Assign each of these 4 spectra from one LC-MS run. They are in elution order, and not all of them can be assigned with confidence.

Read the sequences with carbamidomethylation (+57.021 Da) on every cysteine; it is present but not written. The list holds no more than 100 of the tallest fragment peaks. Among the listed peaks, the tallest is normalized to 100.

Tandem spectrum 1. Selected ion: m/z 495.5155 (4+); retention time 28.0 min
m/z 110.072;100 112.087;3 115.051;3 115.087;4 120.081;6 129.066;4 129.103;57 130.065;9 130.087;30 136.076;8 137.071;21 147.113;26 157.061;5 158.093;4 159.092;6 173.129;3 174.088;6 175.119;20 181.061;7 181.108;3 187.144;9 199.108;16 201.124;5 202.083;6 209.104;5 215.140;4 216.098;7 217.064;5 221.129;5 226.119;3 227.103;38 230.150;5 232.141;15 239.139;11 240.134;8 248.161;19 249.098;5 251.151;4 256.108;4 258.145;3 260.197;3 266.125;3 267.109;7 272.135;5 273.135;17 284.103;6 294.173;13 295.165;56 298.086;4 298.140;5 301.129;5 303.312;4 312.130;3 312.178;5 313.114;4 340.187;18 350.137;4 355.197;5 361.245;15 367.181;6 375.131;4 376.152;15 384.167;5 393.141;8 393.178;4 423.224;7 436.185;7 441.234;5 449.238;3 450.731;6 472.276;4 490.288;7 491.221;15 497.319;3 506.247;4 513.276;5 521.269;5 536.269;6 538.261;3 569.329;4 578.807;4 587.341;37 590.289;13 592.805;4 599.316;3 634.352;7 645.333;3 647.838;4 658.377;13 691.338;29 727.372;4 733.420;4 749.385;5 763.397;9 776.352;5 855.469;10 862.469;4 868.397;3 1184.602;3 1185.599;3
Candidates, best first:
1) NSQKVDRLDGAHAPELTK: 90%
Bonds covered: 8 of 17
Protein match: Glutaredoxin-3 (Glrx3, Q9CQM9)
Position in protein: 95-112
Order taken from the database: N1-S2, Q3-A11
Peak identities: 110.072 [H immonium], 112.087 [R-NH3 immonium], 129.103 [y1-H2O], 130.087 [y1-NH3], 147.113 [y1], 174.088 [a2], 202.083 [b2], 230.150 [y2-H2O], 248.161 [y2], 266.125 [GAH internal], 294.173 [y5 2+], 298.140 [APE internal], 312.130 [b3-H2O], 313.114 [b3-NH3], 340.187 [PEL internal], 361.245 [y3], 441.234 [PELT internal], 472.276 [y4-H2O], 490.288 [y4], 569.329 [y5-H2O], 587.341 [y5], 592.805 [b11 2+], 658.377 [y6], 1184.602 [b11], 1185.599 [b11 isotope]

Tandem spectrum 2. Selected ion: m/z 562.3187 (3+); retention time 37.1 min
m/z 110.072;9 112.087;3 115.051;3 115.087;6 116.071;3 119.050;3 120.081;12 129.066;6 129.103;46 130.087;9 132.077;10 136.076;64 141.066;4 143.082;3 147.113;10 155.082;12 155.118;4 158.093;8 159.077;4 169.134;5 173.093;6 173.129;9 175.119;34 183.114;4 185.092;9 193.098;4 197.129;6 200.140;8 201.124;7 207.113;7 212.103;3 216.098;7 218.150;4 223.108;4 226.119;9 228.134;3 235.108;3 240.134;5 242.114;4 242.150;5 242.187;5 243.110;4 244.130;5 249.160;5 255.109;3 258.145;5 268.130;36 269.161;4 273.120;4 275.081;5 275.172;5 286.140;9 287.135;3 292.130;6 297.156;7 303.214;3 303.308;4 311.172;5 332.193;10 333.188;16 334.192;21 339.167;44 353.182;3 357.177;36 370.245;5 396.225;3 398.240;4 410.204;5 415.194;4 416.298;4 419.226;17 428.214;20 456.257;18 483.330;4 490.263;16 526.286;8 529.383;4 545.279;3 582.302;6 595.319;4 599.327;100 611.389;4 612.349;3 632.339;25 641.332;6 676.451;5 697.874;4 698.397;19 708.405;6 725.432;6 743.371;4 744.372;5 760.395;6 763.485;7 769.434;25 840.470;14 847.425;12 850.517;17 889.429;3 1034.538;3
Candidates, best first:
1) IKQLQNISQAAASGGAK: 99%
Bonds covered: 14 of 16
Protein match: Cytoplasmic dynein 1 heavy chain 1 (Dync1h1, Q9JHU4)
Position in protein: 4484-4500
Order taken from the database: I1-K2
Peak identities: 129.103 [y1-H2O], 130.087 [y1-NH3], 147.113 [y1], 200.140 [y2-H2O], 201.124 [y2-NH3], 218.150 [y2], 242.187 [b2], 258.145 [y3-NH3], 275.172 [y3], 332.193 [y4], 370.245 [b3], 419.226 [y5], 483.330 [b4], 490.263 [y6], 611.389 [b5], 632.339 [y8], 708.405 [b6-NH3], 725.432 [b6], 743.371 [y9-NH3], 760.395 [y9], 847.425 [y10]

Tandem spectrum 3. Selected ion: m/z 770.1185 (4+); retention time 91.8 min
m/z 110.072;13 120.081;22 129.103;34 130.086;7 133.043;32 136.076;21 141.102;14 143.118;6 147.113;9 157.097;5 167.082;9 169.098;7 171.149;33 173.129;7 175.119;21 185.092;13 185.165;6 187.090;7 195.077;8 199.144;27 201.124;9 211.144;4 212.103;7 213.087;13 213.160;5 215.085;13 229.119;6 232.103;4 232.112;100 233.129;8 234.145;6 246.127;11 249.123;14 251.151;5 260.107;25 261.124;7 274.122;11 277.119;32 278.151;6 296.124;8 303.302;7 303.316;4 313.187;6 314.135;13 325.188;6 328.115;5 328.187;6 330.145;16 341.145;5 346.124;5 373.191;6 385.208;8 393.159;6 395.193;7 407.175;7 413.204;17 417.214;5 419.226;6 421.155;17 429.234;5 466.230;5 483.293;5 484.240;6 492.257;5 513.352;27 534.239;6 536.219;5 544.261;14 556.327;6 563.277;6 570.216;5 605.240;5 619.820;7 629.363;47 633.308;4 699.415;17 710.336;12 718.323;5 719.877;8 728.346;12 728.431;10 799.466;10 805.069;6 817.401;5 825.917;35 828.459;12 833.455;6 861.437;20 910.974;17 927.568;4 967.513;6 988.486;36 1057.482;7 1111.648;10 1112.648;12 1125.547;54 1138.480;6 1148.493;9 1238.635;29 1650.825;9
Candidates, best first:
1) CVFEMPNENDKLNDMEPSKAVPLNASK: 90%
Bonds covered: 11 of 26
Protein match: Vesicle-associated membrane protein-associated protein A (Vapa, Q9WV55)
Position in protein: 128-154
Order taken from the database: C1-V2, M5-E16, P17-S18, P22-L23, N24-A25
Peak identities: 120.081 [F immonium], 129.103 [y1-H2O], 130.086 [y1-NH3], 133.043 [a1], 147.113 [y1], 232.112 [a2], 234.145 [y2], 260.107 [b2], 296.124 [EPS-H2O internal], 313.187 [PSK internal], 314.135 [EPS internal], 325.188 [PLN internal], 341.145 [PNE internal], 407.175 [b3], 419.226 [y4], 483.293 [PSKAV internal], 536.219 [b4], 556.327 [y11 2+], 570.216 [PNEND internal], 629.363 [y6], 728.431 [y7], 799.466 [y8], 927.568 [y9], 1111.648 [y11], 1112.648 [y11 isotope]

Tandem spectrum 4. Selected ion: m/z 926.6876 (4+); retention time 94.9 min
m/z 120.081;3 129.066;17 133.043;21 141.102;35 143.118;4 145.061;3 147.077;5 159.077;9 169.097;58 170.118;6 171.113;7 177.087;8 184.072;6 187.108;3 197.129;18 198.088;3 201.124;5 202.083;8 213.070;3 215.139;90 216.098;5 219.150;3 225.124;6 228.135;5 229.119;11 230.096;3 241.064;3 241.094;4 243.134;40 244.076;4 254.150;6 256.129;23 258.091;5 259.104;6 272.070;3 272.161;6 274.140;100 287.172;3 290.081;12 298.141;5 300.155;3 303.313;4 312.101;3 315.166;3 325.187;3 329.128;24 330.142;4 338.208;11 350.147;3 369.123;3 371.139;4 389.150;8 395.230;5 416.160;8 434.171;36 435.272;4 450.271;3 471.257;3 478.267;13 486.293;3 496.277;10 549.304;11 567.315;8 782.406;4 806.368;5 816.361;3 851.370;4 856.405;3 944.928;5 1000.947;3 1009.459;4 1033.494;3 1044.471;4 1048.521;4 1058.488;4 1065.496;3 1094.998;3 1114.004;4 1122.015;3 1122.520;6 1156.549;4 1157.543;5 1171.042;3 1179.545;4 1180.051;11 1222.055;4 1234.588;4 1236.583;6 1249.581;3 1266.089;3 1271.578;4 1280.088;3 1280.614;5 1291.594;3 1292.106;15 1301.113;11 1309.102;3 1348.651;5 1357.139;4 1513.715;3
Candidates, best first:
1) EILGTAQSVGCNVDGRHPHDIIDDINSGAVECPAS: 60%
Peak identities: 129.066 [GA internal], 133.043 [C(cam) immonium], 141.102 [PA-CO internal], 143.118 [LG-CO internal], 145.061 [SG internal], 159.077 [y2-H2O], 169.097 [PA internal], 171.113 [LG internal], 177.087 [y2], 184.072 [NS-H2O internal], 187.108 [SV internal], 198.088 [QS-H2O internal], 201.124 [DI-CO internal], 202.083 [NS internal], 215.139 [a2], 216.098 [QS internal], 225.124 [b2-H2O], 228.135 [IN internal], 229.119 [DI internal], 230.096 [CP-CO internal], 241.094 [NSG-H2O internal], 243.134 [b2], 254.150 [LGT-H2O internal], 256.129 [y3-H2O], 258.091 [CP internal], 259.104 [NSG internal], 272.070 [EC-H2O internal], 272.161 [LGT internal], 274.140 [y3], 290.081 [EC internal], 300.155 [AVE internal], 315.166 [QSV internal], 329.128 [CPA internal], 330.142 [NSGA internal], 338.208 [b3-H2O], 350.147 [PHD internal], 371.139 [VEC-H2O internal], 389.150 [VEC internal], 395.230 [b4-H2O], 416.160 [y4-H2O], 434.171 [y4], 496.277 [b5-H2O], 567.315 [b6-H2O], 782.406 [b8-H2O], 1122.015 [y21-NH3 2+], 1122.520 [y21-NH3 2+ isotope], 1234.588 [b23-NH3 2+], 1292.106 [b24-NH3 2+], 1348.651 [b25-NH3 2+]

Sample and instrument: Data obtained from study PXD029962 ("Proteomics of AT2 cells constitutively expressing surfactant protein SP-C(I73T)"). Organism of origin: Mus musculus. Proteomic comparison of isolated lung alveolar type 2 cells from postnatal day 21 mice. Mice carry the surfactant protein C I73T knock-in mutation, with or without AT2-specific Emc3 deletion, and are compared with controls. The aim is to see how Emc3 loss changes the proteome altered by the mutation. Conditions of this sample: strain: C57BL/6J; material: isolated lung alveolar type 2 cells; genotype: wild type (WT/CreERT). Proteins were digested with trypsin. The spectra come from Q Exactive HF, and fragmentation was by HCD.